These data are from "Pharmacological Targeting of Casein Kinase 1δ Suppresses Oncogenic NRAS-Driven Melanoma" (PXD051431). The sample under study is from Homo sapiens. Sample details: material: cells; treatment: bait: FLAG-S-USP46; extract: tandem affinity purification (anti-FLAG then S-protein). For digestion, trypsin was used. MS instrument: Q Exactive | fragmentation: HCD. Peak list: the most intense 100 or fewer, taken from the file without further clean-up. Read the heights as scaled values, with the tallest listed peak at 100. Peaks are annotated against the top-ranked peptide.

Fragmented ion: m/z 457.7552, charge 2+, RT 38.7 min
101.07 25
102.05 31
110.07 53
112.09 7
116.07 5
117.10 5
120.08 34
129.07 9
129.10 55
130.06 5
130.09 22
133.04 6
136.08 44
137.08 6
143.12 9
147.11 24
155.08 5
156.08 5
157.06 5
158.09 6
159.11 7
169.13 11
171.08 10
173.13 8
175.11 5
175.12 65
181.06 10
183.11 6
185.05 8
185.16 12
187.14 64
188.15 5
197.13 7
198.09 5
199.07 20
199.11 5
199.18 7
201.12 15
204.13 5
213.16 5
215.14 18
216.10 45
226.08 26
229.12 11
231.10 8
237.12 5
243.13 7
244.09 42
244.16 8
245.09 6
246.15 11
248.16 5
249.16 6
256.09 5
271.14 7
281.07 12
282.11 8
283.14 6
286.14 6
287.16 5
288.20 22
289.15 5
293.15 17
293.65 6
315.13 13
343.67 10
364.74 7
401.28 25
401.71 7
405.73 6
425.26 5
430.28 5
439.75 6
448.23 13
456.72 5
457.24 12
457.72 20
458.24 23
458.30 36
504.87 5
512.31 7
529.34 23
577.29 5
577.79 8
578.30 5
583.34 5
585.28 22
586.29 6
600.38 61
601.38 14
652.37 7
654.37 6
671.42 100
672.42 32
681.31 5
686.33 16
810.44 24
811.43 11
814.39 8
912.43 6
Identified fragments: 671.42 y6, 175.12 y1, 600.38 y5, 216.10 a2, 244.09 b2, 672.42 y6 isotope, 102.05 Imm-E, 226.08 b2-H2O, 101.07 Imm-Q, 401.28 y3, 529.34 y4, 288.20 y2, 601.38 y5 isotope, 315.13 b3, 271.14 AAQ internal, 512.31 y4-NH3, 112.09 Imm-R-NH3, 158.09 y1-NH3, 245.09 b2 isotope
Rank 1: NEAAQILR, 99%
PTMs: none; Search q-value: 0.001; Precursor neutral mass: 913.496 Da; Termini: one end was not made by the enzyme; Order not fixed by the main ion series: N1-E2